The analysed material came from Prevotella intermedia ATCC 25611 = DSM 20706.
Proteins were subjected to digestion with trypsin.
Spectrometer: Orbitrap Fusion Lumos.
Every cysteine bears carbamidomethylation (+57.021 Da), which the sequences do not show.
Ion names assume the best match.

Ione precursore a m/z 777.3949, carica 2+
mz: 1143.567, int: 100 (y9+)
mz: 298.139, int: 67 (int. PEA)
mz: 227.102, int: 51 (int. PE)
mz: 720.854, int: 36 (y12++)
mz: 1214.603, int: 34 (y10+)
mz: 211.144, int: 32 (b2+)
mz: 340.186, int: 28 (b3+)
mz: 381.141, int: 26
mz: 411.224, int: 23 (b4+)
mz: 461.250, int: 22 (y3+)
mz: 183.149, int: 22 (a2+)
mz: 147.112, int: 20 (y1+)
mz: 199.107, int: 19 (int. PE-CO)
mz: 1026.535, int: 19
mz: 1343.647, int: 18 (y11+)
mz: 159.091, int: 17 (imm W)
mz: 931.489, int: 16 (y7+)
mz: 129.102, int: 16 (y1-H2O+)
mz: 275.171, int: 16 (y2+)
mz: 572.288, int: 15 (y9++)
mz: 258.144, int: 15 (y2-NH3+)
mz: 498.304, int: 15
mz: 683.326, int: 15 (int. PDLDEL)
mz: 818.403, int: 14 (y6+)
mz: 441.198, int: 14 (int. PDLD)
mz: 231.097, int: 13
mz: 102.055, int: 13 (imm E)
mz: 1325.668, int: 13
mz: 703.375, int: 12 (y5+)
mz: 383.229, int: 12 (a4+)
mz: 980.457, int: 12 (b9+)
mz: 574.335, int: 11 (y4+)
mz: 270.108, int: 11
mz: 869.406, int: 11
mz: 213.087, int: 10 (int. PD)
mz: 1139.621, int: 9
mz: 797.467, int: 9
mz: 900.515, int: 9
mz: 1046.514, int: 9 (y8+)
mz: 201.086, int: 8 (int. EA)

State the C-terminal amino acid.
Lysine [K].

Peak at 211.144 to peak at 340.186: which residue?
They sit 129.042 apart, and that matches glutamate (E) (residue mass 129.043).

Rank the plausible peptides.
1) LPEAPDLDELWQK - very high
Looks chimeric with: EGTEITEDEGELNDWLHTIK/3 at m/z 777.03, with 498.30 -> y4+; 797.47 -> y6+; 1026.54 -> y8+; 1139.62 -> y9+